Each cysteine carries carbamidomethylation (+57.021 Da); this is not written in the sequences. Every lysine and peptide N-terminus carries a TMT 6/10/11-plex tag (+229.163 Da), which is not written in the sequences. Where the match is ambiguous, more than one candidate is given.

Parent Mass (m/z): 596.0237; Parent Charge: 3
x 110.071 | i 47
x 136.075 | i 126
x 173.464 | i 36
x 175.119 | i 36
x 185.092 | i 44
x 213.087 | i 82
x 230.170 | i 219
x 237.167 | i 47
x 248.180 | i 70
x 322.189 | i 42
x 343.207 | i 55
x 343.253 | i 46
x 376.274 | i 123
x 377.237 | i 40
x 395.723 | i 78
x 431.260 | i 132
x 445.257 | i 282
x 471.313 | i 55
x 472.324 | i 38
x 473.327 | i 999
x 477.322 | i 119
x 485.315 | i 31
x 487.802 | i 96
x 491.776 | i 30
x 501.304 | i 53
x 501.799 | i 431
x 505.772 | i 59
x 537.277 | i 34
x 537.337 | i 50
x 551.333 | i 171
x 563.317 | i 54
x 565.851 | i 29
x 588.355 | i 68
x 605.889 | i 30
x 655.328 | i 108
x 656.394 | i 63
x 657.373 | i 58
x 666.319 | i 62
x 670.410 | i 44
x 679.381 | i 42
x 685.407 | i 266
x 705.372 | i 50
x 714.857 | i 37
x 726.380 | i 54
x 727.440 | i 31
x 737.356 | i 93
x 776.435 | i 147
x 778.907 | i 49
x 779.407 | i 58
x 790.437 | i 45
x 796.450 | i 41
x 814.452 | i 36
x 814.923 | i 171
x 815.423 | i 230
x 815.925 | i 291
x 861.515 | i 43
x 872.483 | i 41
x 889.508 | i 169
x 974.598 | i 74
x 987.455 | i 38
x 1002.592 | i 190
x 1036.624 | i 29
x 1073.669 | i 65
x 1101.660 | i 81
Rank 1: RQEFVIVPDPK (secure)
PTMs: only the fixed ones; Chemical formula: C77[13C]8H138N18[15N]2O21; Calculated monoisotopic mass: 1785.0554 Da; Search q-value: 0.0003; Taxon: Chaetomium thermophilum; Precursor neutral mass: 1785.049 Da
Identified fragments:
- internal-PD-CO, 185.092
- internal-PD, 213.087
- intact tag, 230.170
- y2++, 237.167
- b3++, 322.189
- y4++, 343.207
- y1, 376.274
- b4++, 395.723
- b5++, 445.257
- y2, 473.327
- b6++, 501.799
- b7++, 551.333
- y3, 588.355
- b9++, 657.373
- y4, 685.407
- b4, 790.437
- a5, 861.515
- b5-NH3, 872.483
- b5, 889.508
- a6, 974.598
- b6, 1002.592
- a7, 1073.669
- b7, 1101.660

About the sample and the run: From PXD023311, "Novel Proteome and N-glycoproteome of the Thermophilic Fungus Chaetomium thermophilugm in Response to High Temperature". The sample was sourced from Thermochaetoides thermophila. Sample conditions: strain: CGMCC 3.17990; material: mycelium; medium: CCM medium; time: 3 days growth; temperature: 30, 50 and 55 °C mixed in one TMT set; fraction: 8. The proteins underwent trypsin digestion. Mass spectrometer: Q Exactive Plus. Fragmentation method: HCD.